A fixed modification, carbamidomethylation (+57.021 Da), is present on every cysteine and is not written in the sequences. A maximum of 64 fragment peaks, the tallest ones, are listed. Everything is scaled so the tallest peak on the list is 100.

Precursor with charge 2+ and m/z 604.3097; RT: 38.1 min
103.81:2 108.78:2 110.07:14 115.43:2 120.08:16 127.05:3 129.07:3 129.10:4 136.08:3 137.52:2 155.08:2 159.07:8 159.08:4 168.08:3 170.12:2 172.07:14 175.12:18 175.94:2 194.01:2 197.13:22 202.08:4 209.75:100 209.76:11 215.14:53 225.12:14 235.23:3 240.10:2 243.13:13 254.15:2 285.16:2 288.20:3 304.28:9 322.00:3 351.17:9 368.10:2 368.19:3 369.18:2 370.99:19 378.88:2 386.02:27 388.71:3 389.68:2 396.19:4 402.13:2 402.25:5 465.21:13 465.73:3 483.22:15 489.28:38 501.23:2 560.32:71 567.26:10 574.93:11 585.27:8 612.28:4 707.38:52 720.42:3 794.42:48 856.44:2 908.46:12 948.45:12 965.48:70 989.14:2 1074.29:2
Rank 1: ELGNSFASNIR (prob. 99%)
Molecular formula: C51H82N16O18
From protein: Zinc finger MYM-type protein 4 (ZMYM4, Q5VZL5)
Location: 238-248
Protein's organism: Homo sapiens
Neutral mass: 1206.605 Da
Matched peaks: 560.32 = y5, 965.48 = y9, 215.14 = a2, 707.38 = y6, 794.42 = y7, 489.28 = y4, 175.12 = y1, 120.08 = imm F, 483.22 = b5-H2O, 225.12 = b2-H2O, 172.07 = GN internal, 243.13 = b2, 908.46 = y8, 948.45 = y9-NH3, 402.25 = y3, 159.08 = AS internal, 202.08 = NS internal, 396.19 = b4-H2O, 388.71 = y7-H2O^2+, 288.20 = y2, 285.16 = LGN internal, 501.23 = b5

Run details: Organism of origin: Homo sapiens. The sample: strain: U2OS; material: cells; extract: SUMO-modified peptides enriched; method: Q Exactive HF, fractionated; fraction: fraction 3. Precursor fragmentation: HCD.